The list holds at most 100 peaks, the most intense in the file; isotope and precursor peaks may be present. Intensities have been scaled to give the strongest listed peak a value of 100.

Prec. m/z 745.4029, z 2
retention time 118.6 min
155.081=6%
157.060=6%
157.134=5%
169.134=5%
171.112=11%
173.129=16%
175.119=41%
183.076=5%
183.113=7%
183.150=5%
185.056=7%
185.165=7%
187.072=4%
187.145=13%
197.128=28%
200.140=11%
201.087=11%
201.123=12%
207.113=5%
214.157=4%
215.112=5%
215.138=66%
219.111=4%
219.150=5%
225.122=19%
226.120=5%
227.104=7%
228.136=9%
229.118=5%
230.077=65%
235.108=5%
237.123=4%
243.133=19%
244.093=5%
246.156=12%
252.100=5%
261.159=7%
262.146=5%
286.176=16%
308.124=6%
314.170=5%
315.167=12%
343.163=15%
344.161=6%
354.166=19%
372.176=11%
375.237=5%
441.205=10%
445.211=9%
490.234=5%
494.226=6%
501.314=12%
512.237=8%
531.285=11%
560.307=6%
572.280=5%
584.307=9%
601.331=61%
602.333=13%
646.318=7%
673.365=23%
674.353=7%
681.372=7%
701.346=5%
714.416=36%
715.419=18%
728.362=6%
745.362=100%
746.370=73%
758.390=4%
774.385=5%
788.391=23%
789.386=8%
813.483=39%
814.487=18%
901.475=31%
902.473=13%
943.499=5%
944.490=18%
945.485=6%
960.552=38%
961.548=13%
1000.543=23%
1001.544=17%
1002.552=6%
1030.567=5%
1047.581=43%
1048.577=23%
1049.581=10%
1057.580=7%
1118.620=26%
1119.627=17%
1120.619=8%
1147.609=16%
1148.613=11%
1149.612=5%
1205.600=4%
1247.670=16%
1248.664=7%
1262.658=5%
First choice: ELEASFVLPELSR (90%)
Modified residues: none
Chemical formula: C67H108N16O22
Neutral mass: 1488.791 Da
Order not shown by the fragments: E1-L2, P9-E10, L11-S12
Labelled peaks:
y1 175.119
y3 375.237
y5 601.331
y6 714.416
y7 813.483
y8 960.552
y9 1047.581
y10 1118.620
y11 1247.670
b2 243.133
b3 372.176
y5-NH3 584.307
y9-NH3 1030.567
b2-H2O 225.122
b3-H2O 354.166
b5-H2O 512.237
a2 215.138
internal-LS-CO 173.129
internal-EA-H2O 183.076
internal-LS-H2O 183.113
internal-EA 201.087
internal-LS 201.123
internal-SF-CO 207.113
internal-PE 227.104
internal-SF 235.108
internal-LEA 314.170
y5 M+1 602.333
y6 M+1 715.419
y7 M+1 814.487
y8 M+1 961.548
y9 M+1 1048.577
y9 M+2 1049.581
y10 M+1 1119.627
y11 M+1 1248.664

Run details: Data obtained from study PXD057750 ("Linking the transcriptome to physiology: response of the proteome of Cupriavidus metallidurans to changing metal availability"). Sample species: Cupriavidus metallidurans CH34. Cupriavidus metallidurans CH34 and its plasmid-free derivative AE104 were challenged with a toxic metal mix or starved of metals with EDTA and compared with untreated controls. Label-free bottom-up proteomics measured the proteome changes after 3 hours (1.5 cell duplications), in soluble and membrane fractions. Conditions of this sample: medium: Tris-buffered mineral salt medium with sodium gluconate. Enzymatic digestion was performed using trypsin. The spectra come from Orbitrap Exploris 480, and fragmentation was by HCD.